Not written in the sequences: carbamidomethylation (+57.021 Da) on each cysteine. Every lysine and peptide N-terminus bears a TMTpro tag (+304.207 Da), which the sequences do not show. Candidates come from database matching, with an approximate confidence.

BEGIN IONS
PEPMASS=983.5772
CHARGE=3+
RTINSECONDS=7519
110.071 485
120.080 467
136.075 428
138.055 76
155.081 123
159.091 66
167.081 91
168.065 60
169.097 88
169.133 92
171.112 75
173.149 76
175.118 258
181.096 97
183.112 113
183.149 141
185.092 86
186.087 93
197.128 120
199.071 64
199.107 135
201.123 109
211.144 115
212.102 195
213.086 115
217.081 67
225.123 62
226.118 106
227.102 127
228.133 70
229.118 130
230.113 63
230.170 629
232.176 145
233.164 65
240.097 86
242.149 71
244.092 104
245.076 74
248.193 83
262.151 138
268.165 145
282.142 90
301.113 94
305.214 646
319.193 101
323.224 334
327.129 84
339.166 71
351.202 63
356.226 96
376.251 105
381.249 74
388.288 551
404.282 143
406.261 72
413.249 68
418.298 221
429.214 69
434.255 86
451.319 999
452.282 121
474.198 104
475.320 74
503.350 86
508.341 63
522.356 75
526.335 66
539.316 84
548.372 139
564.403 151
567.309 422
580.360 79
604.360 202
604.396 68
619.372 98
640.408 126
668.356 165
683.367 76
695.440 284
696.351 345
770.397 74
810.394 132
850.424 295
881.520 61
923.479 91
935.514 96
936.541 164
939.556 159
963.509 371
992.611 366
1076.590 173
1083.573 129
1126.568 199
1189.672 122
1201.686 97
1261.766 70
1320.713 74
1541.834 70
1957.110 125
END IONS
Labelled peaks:
ion	m/z
y(1) +K	451.319
y(2) +L	564.403
y(3) +M	695.440
y(6) +PTV	992.611
b(1) +F	452.282
b(2) +D	567.309
b(3) +E	696.351
b(5) +PG	850.424
b(6) +L	963.509
b(7) +I	1076.590
b(8) +L	1189.672
b(9) +M	1320.713
b(12) +GFK	1957.110
a(2)	539.316
a(3)	668.356
a(6)	935.514
internal PGL	268.165
internal PGLI	381.249
internal PTVM	429.214
immonium F	120.080
cleaved tag	305.214
Proposed peptide: FDEPGLILMGFKPTVMLK
ID confidence: 99%
Other candidates: none in contention
Modified residues: only the fixed ones
Elemental formula: C120[13C]21H229N23[15N]6O33S2
Calculated monoisotopic mass: 2947.7101 Da
Precursor error: -0.1 ppm
Matched intensity: 36%
Cleavages seen: 12 of 17
Species: Mus musculus
Residues the ladder does not order: P4-G5, G10-K12, P13-V15

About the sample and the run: The origin of the sample is Mus musculus. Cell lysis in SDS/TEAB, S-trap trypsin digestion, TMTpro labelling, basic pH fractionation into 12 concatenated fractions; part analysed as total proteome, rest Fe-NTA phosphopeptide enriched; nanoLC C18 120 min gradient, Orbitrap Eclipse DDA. Conditions of this sample: material: chondrocytes; extract: total protein (unenriched); fraction: 01. The protease here was trypsin.